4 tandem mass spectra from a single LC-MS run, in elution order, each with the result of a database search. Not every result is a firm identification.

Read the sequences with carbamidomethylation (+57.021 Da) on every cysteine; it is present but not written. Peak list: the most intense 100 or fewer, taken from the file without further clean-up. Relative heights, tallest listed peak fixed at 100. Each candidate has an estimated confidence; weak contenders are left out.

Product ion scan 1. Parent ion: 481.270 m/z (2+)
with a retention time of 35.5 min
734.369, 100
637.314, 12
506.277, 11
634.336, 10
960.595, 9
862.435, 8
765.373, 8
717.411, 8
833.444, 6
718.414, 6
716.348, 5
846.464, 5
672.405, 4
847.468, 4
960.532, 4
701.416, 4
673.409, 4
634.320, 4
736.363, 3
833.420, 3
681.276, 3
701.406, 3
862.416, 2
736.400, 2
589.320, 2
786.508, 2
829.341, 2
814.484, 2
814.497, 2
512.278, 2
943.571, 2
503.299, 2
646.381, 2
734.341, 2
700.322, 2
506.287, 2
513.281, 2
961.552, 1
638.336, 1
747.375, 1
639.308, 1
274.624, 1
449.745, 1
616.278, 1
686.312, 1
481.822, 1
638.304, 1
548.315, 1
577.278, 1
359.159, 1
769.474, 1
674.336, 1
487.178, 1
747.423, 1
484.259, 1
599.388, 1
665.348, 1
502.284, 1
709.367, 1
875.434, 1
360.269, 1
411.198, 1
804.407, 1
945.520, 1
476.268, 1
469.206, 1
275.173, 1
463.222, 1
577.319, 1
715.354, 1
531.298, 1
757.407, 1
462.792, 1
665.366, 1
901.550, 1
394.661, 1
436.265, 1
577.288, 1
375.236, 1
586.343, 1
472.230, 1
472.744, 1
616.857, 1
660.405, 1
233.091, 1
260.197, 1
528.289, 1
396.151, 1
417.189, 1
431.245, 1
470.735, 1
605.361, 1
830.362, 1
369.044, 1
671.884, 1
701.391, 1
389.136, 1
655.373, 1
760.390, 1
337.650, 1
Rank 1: no confident match

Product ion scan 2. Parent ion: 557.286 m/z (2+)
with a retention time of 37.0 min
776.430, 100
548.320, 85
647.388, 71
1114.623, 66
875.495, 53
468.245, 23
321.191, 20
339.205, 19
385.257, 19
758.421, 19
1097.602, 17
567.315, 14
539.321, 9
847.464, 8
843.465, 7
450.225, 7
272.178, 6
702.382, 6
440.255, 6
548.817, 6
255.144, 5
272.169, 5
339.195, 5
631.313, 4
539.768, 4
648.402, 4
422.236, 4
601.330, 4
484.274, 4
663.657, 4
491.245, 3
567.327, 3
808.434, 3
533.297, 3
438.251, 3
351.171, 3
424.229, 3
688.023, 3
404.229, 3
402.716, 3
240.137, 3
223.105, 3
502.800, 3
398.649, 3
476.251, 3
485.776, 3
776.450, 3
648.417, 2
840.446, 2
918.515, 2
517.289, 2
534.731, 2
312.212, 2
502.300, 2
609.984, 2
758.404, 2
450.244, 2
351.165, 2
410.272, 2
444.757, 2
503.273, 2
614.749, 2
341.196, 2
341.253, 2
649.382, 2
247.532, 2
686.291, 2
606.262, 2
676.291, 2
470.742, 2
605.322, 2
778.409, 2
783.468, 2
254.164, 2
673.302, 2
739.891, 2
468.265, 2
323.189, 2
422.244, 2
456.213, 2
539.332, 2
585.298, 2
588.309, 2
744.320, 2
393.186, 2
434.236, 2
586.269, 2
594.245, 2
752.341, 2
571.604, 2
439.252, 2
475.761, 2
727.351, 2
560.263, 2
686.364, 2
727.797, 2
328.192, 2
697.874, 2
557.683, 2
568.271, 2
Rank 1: no peptide assigned

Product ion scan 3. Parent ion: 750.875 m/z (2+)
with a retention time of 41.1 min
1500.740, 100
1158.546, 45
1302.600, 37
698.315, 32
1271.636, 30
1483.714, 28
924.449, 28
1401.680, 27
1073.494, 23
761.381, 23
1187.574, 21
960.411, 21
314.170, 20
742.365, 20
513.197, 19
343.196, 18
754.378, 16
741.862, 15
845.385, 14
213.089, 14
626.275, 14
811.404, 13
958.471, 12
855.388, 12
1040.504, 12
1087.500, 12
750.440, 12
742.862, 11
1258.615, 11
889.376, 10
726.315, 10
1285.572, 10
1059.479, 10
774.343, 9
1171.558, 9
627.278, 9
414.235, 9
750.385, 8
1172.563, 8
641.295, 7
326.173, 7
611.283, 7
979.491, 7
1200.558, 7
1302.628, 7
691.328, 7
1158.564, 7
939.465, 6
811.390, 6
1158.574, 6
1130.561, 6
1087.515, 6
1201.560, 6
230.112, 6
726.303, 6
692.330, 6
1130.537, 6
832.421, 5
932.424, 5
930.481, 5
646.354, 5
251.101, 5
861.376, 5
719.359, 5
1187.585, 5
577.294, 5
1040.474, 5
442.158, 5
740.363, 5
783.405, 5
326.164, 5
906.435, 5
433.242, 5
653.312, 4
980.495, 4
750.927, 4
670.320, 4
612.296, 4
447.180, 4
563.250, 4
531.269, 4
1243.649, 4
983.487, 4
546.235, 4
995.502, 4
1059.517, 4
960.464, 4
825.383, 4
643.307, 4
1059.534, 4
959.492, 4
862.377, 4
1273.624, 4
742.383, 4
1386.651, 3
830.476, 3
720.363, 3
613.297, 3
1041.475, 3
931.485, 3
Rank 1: no reliable match

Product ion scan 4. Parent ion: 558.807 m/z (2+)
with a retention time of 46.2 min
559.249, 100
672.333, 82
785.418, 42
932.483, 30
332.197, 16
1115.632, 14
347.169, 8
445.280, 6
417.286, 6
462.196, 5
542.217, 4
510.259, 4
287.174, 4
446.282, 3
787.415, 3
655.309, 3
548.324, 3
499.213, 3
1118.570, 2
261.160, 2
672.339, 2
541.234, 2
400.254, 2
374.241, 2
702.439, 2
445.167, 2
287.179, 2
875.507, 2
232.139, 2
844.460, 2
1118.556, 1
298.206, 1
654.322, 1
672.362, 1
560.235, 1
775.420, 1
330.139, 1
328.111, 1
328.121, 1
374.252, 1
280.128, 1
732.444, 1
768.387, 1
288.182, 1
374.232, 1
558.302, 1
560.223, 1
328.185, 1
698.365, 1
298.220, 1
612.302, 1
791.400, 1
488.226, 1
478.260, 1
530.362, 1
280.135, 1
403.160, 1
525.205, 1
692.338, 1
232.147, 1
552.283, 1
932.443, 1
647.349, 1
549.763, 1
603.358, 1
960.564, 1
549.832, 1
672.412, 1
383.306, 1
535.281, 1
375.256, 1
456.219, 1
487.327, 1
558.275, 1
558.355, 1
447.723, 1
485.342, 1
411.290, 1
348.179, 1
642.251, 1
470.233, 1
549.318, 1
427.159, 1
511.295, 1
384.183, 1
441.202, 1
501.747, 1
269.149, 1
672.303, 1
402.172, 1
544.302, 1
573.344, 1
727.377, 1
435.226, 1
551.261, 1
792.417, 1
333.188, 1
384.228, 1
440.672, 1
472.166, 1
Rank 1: none found

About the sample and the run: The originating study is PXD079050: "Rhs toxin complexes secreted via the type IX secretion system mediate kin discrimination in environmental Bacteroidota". Source organism: Chryseobacterium nematophagum. Sample details: material: culture supernatant (secreted proteins); time: overnight culture; extract: TCA precipitation. enzyme=trypsin. MS/MS acquired on timsTOF HT.